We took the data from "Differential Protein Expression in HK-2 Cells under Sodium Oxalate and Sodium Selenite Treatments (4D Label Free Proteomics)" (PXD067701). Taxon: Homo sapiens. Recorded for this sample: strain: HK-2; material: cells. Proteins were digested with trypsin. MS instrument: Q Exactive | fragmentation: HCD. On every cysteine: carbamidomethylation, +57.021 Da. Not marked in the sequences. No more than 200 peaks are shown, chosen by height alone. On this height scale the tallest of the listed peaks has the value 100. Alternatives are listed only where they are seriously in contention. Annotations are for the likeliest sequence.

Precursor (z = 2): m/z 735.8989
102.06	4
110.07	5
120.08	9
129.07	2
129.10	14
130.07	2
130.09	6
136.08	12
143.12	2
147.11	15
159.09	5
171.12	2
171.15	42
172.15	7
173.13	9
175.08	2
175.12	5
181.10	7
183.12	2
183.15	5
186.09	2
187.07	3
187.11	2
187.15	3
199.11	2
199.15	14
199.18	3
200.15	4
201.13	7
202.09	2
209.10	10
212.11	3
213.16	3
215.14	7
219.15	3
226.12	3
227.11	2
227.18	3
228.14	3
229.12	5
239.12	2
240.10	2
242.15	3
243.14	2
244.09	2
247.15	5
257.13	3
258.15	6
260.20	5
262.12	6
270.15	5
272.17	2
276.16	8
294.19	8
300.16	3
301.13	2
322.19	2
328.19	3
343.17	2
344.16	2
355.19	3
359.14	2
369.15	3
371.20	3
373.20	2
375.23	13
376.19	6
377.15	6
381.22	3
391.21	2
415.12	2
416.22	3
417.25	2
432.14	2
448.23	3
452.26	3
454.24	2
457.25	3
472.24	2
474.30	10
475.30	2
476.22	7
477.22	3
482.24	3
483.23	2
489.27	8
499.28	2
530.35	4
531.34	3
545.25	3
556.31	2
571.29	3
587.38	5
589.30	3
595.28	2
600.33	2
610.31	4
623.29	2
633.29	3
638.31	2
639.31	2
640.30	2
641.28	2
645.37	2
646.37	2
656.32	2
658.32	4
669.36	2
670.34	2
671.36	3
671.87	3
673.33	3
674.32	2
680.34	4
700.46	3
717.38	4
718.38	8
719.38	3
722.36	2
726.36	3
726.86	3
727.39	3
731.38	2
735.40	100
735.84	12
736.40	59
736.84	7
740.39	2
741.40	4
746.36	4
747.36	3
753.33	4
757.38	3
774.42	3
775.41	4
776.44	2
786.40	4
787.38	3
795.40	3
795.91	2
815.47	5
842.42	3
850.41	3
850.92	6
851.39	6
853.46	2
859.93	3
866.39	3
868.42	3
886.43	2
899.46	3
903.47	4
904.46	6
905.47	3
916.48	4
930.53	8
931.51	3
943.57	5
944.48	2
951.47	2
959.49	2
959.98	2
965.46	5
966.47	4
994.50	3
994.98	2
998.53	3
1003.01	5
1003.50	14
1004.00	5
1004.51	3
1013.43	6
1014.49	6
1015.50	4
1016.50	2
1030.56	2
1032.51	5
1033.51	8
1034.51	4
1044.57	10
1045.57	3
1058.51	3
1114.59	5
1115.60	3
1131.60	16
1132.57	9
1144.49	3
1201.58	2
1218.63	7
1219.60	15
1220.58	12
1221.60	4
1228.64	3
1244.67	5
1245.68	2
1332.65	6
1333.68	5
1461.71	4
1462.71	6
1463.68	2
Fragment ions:
102.06 → a1
129.10 → y1-H2O
130.09 → y1-NH3
147.11 → y1
199.11 → a2
209.10 → b2-H2O
276.16 → y2
375.23 → y3
457.25 → y8-NH3²⁺
474.30 → y4
587.38 → y5
700.46 → y6
727.39 → prec-NH3²⁺
866.39 → b8-H2O
930.53 → y8
1044.57 → y9
1045.57 → y9 13C
1114.59 → y10-NH3
1115.60 → y10-NH3 13C
1131.60 → y10
Leading candidate: EPISNDDLLVVEK (99%)
Chemical formula: C64H107N15O24
Precursor error: +14.9 ppm
Matched intensity: 14%
Precursor neutral mass: 1469.783 Da